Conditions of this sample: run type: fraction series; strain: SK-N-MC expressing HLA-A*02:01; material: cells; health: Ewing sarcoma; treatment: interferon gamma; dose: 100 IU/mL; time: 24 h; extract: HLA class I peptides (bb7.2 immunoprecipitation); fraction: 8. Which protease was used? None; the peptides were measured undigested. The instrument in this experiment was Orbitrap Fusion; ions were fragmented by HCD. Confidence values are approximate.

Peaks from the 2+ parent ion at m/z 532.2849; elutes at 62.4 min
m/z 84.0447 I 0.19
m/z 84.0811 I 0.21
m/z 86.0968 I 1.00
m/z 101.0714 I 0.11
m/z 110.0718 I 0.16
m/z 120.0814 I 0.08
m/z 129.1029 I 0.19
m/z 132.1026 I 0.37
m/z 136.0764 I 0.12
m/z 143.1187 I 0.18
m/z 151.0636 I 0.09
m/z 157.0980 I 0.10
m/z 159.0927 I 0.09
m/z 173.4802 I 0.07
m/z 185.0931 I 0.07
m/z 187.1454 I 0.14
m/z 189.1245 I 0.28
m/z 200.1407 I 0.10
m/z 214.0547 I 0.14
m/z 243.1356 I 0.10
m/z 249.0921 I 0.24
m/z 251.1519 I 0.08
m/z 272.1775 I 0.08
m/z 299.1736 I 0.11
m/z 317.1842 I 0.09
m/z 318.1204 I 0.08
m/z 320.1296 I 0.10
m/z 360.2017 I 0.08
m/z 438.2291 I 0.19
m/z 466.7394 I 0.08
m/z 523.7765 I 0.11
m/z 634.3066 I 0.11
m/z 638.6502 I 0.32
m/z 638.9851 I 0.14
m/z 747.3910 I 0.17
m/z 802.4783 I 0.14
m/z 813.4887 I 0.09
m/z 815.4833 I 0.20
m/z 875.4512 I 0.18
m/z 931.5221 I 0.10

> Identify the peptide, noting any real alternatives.
TM[+15.9949]AKWIQGL
Posterior probability: 0.99

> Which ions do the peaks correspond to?
imm Q-NH3 (84.04), imm K-NH3 (84.08), imm L/I (86.10), imm Q (101.07), y1 (132.10), imm W (159.09), b2-CH4SO (185.09), y2 (189.12), int. AK (200.14), b2 (249.09), y3-H2O (299.17), y3 (317.18), b3 (320.13), b7++ (438.23), b8++ (466.74), p-NH3++ (523.78), b5 (634.31), b6 (747.39), y7 (815.48), b7 (875.45)

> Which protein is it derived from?
Evolutionarily conserved signaling intermediate in Toll pathway, mitochondrial (ECSIT, Q9BQ95), residues 369 to 377.